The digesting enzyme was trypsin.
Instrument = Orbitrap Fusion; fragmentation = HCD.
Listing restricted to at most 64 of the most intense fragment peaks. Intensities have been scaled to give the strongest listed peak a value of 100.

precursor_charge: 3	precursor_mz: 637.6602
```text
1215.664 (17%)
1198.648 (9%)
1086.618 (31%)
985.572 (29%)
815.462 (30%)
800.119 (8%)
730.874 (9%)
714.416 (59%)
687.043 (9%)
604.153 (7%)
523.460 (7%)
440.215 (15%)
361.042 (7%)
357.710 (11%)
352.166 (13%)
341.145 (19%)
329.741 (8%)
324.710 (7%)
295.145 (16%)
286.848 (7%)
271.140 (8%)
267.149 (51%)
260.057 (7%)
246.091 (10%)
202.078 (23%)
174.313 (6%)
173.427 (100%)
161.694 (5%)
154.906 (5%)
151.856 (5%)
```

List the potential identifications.
#1 FFGVNMETGLTPDQVKK	secure, 99%

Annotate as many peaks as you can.
246.091	internal NM
267.149	a2
271.140	internal GVN
295.145	b2
341.145	internal PDQ
352.166	b3
357.710	y6++
440.215	internal PDQV
714.416	y6
730.874	y13++
815.462	y7
985.572	y9
1086.618	y10
1198.648	y11-NH3
1215.664	y11